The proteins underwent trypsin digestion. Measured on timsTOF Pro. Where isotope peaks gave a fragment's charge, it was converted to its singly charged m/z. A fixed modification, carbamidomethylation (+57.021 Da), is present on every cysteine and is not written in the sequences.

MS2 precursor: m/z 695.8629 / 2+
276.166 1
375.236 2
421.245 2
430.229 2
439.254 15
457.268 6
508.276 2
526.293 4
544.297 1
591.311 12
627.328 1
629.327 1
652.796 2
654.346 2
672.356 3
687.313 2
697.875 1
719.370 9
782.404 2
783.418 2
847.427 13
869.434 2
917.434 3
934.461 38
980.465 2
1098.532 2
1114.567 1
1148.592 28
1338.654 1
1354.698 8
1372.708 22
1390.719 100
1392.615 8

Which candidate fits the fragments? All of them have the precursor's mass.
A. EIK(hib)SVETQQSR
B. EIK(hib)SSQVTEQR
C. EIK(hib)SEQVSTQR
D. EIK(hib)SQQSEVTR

Which one? D, EIK(hib)SQQSEVTR. b and y ions matched in the spectrum: 5 for A, 5 for B, 5 for C and 10 for D.

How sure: 90%
Explained peaks: 276.166 (y2) | 375.236 (y3) | 430.229 (int(K(hib)SQ)) | 439.254 (b3-H2O) | 457.268 (b3) | 526.293 (b4-H2O) | 544.297 (b4) | 591.311 (y5) | 654.346 (b5-H2O) | 672.356 (b5) | 719.370 (y6) | 782.404 (b6-H2O) | 847.427 (y7) | 869.434 (b7-H2O) | 917.434 (y8-NH3) | 934.461 (y8) | 1098.532 (b9-NH3) | 1148.592 (y9) | 1390.719 (parent)